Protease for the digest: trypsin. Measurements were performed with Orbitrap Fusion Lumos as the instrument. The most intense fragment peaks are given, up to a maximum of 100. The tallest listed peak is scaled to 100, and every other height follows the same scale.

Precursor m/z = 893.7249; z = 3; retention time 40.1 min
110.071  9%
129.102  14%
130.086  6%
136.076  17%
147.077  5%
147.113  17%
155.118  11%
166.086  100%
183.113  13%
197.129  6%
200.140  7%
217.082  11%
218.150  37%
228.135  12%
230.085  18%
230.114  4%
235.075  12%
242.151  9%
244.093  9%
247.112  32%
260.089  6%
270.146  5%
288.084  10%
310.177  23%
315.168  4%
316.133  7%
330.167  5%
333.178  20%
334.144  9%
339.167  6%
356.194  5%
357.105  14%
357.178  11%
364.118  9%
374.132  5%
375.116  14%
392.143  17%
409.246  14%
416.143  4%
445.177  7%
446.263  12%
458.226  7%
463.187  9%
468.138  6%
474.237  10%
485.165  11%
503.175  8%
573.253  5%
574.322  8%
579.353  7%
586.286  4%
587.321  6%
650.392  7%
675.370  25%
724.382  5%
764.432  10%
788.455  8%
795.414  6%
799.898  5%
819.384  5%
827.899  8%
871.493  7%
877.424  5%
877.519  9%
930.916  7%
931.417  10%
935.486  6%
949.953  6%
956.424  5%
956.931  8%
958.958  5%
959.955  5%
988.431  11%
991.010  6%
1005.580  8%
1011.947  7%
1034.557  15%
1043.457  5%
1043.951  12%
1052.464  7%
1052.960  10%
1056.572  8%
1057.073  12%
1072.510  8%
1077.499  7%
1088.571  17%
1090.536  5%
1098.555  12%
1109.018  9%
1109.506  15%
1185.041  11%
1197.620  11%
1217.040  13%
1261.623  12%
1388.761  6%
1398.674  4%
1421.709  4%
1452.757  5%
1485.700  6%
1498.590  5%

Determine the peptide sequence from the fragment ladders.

For precursor m/z 893.7249 and charge 3+: neutral mass 2678.153 Da.

Reading the y ions from the C-terminus, with water plus a proton (19.018) as the start:
y1 147.113: +128.095 = K
y2 218.150: +71.037 = A
y3 333.178: +115.028 = D
y4 446.263: +113.085 = L/I
y5 574.322: +128.059 = Q
y6 675.370: +101.048 = T
y7 788.455: +113.085 = L/I
y8 935.486: +147.031 = M(+15.99)
y9 1098.555: +163.069 = Y
y10 1261.623: +163.068 = Y
y11 1398.674: +137.051 = H
y12 1485.700: +87.026 = S
Last y -> MH+ (whole peptide): 1193.46 = an open gap

The b ladder begins at 1.007 (a proton) and is read from the N-terminus:
b2 247.112: +246.105 = a gap consistent with M(+15.99) + V
b3 334.144: +87.032 = S
b4 463.187: +129.043 = E

Given the precursor mass, the b ion at 463.187 and the y ion at 1485.700 break bonds that are 731.28 apart: an open gap

These singly charged ions give only part of the sequence: [246.105 Da]SE[731.28 Da]SHYYM(ox)LTQLDAK. L is written for L/I.

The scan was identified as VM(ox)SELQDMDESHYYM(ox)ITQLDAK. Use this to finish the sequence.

Gap 246.105 -> VM(ox) (246.104)
Gap 731.28 -> LQDMDE (731.280)
Calculated mass 2678.155 Da; observed 2678.153 Da.

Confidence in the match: 99%
Peaks accounted for: 147.11 y1 | 218.15 y2 | 333.18 y3 | 446.26 y4 | 574.32 y5 | 675.37 y6 | 788.46 y7 | 935.49 y8 | 1098.56 y9 | 1261.62 y10 | 1398.67 y11 | 1485.70 y12 | 930.92 y15²⁺ | 988.43 y16²⁺ | 1052.46 y17²⁺ | 1217.04 y20²⁺ | 247.11 b2 | 334.14 b3 | 463.19 b4 | 129.10 y1-H2O | 130.09 y1-NH3 | 200.14 y2-H2O | 315.17 y3-H2O | 871.49 y8-CH4SO | 1034.56 y9-CH4SO | 1197.62 y10-CH4SO | 1421.71 y12-CH4SO | 956.42 y16-CH4SO²⁺ | 1043.46 y17-H2O²⁺ | 1043.95 y17-NH3²⁺ | 1185.04 y20-CH4SO²⁺ | 183.11 b2-CH4SO | 270.15 b3-CH4SO | 316.13 b3-H2O | 445.18 b4-H2O | 330.17 internal-SEL | 357.18 internal-LQD | 364.12 internal-M(ox)SE | 458.23 internal-SELQ | 110.07 Imm-H | 136.08 Imm-Y | 931.42 y15²⁺ isotope | 956.93 y16-CH4SO²⁺ isotope | 1052.96 y17²⁺ isotope